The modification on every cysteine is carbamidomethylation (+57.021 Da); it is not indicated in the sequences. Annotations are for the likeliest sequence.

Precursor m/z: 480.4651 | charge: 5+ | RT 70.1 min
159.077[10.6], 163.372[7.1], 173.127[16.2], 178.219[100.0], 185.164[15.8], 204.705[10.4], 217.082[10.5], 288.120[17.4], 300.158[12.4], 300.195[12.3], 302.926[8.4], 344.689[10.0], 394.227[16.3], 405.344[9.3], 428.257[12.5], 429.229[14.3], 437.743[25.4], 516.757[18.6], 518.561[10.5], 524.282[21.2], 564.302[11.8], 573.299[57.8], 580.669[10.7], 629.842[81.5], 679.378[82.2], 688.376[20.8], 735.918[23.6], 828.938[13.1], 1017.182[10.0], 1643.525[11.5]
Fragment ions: 159.077 [a2], 217.082 [internal TD], 288.120 [internal TDA], 300.158 [b3], 516.757 [y9++], 524.282 [b4-H2O], 573.299 [y10++], 629.842 [y11++], 679.378 [y12++], 735.918 [y13++]
Match: EGLK[GG]VTDAIVLLDREQGGKDK (prob. 90%)
Modifications: a diglycine remnant of ubiquitin on K4; Precursor mass error: +1.2 ppm; Matched intensity: 49%; Bonds covered: 6 of 20; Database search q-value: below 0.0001; From protein: Uridine 5'-monophosphate synthase (UMPS, P11172); Protein's organism: Homo sapiens; Order not fixed by the main ion series: E1-L3, K4-A8, D13-K21

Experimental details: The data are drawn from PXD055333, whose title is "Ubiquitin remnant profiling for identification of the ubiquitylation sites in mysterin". The analysed material came from Homo sapiens. Experimental condition: strain: HEK293T; material: cells; genotype: mysterin RING finger mutant (H4014N) overexpression; extract: K-ε-GG ubiquitin remnant peptide enrichment. Digest: trypsin. Fragment spectra were generated by HCD and measured on Orbitrap Fusion Lumos.